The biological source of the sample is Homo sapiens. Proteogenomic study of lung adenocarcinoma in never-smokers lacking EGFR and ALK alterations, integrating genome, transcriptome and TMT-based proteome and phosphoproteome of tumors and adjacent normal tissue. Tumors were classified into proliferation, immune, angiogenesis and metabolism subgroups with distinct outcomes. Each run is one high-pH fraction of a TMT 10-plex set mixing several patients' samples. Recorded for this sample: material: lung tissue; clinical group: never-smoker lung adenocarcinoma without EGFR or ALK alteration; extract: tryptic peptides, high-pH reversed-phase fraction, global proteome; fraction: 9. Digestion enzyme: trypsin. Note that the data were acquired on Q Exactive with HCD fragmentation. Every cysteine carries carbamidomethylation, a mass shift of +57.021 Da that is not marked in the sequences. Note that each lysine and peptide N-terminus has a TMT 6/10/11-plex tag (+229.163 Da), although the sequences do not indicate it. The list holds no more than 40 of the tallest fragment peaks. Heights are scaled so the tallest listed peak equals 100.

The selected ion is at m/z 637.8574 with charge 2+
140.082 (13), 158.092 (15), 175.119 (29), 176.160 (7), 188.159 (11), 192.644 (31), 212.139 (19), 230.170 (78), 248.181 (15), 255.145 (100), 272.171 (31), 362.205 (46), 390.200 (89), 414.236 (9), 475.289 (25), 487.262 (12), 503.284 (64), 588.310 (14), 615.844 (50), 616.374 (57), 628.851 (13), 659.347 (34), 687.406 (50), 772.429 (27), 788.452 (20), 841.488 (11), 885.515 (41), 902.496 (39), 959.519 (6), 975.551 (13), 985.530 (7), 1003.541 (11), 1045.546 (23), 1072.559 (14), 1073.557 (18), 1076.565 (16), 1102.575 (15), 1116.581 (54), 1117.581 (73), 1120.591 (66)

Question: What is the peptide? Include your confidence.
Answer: CLIATGGTPR
Posterior probability: 0.99

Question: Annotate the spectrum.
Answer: {"175.119": "y1+", "272.171": "y2+", "487.262": "y5+", "588.310": "y6+", "659.347": "y7+", "772.429": "y8+", "885.515": "y9+", "390.200": "b1+", "503.284": "b2+", "616.374": "b3+", "687.406": "b4+", "788.452": "b5+", "902.496": "b7+", "1003.541": "b8+", "158.092": "y1-NH3+", "255.145": "y2-NH3+", "985.530": "b8-H2O+", "362.205": "a1+", "475.289": "a2+", "975.551": "a8+", "628.851": "prec-H2O++", "230.170": "intact tag"}

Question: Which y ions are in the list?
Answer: y1, y2, y5, y6, y7, y8 and y9.

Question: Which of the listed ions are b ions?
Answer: b1, b2, b3, b4, b5, b7 and b8.